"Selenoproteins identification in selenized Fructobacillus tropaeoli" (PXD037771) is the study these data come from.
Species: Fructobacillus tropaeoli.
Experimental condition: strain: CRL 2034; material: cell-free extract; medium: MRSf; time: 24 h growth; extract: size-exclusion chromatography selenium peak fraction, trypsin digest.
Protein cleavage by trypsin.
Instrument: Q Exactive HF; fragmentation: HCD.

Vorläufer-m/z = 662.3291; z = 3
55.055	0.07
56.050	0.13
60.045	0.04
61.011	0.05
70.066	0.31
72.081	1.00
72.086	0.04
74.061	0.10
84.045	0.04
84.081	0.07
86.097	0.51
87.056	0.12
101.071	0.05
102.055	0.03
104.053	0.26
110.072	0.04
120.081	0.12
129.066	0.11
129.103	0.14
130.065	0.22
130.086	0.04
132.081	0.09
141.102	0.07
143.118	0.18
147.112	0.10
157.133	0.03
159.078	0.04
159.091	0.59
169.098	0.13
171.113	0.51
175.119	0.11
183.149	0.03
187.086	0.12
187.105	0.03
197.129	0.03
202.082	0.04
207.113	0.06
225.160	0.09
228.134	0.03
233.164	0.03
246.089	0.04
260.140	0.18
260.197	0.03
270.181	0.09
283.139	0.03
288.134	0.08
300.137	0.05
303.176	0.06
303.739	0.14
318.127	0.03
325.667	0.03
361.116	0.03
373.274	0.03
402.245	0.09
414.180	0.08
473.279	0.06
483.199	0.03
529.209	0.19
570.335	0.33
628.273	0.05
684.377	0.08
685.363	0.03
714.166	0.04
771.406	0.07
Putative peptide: VAVPAMNDVMWSNPAVQR
Estimated confidence: confident, 99%
Molecular formula: C86H137N25O25S2
Precursor mass error: -0.2 ppm
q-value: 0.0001
Order not shown by the fragments: V1-A2, P4-W11
Peaks accounted for:
m/z 72.081: imm. V
m/z 159.091: imm. W
m/z 171.113: b2
m/z 570.335: y5
m/z 70.066: imm. P
m/z 104.053: imm. M
m/z 529.209: int PAMND
m/z 143.118: a2
m/z 169.098: int PA
m/z 87.056: imm. N
m/z 175.119: y1
m/z 270.181: b3
m/z 402.245: y3
m/z 414.180: int PAMN
m/z 684.377: y6
m/z 141.102: int PA-CO
m/z 771.406: y7
m/z 473.279: y4
m/z 303.176: y2
m/z 101.071: imm. Q
m/z 628.273: int PAMNDV
m/z 300.137: int PAM
m/z 84.045: imm. Q-NH3
m/z 202.082: int SN
m/z 246.089: int MN
m/z 60.045: imm. S
m/z 318.127: int MW
m/z 283.139: int NPA
m/z 228.134: int VQ
m/z 197.129: int VP
m/z 361.116: int MND